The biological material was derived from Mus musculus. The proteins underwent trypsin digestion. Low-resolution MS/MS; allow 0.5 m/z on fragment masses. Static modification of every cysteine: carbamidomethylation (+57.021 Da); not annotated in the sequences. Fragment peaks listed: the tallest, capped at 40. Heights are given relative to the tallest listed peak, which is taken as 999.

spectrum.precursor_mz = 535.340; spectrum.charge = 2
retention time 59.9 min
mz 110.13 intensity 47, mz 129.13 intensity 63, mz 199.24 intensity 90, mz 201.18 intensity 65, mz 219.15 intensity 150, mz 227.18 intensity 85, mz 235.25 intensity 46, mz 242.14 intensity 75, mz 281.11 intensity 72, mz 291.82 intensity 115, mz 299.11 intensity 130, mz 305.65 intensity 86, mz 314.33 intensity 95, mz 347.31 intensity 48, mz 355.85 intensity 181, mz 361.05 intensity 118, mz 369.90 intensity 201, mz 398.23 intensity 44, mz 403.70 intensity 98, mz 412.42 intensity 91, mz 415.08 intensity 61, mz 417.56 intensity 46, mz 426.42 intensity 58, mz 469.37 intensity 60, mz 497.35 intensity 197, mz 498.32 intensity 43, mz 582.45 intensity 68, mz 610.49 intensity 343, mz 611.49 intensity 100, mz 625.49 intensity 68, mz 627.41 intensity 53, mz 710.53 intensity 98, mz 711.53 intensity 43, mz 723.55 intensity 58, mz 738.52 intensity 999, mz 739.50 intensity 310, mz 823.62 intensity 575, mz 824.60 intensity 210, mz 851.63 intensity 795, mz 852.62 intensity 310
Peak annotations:
* 219.15 = y_2
* 398.23 = b_3
* 497.35 = b_4
* 610.49 = b_5
* 305.65 = b_5^2
* 738.52 = b_6
* 369.90 = b_6^2
* 851.63 = b_7
* 426.42 = b_7^2
* 201.18 = y_2-H2O
* 314.33 = y_3-H2O
* 242.14 = a_2
* 469.37 = a_4
* 582.45 = a_5
* 710.53 = a_6
* 823.62 = a_7
* 498.32 = b_4 M+1
* 611.49 = b_5 M+1
* 739.50 = b_6 M+1
* 852.62 = b_7 M+1
Proposed peptide: LRQVLQLLS, probability 99%
Chemical formula: C48H88N14O13
Theoretical neutral mass: 1068.6655 Da
Share of listed intensity explained: 73%
Bonds covered: 5 of 8
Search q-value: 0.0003
Protein: Cholesin (Chlsn, Q9CXL3)
Location: 187-195
Species: Mus musculus
Measured neutral mass: 1068.665 Da
Order not shown by the fragments: L1-Q3, L8-S9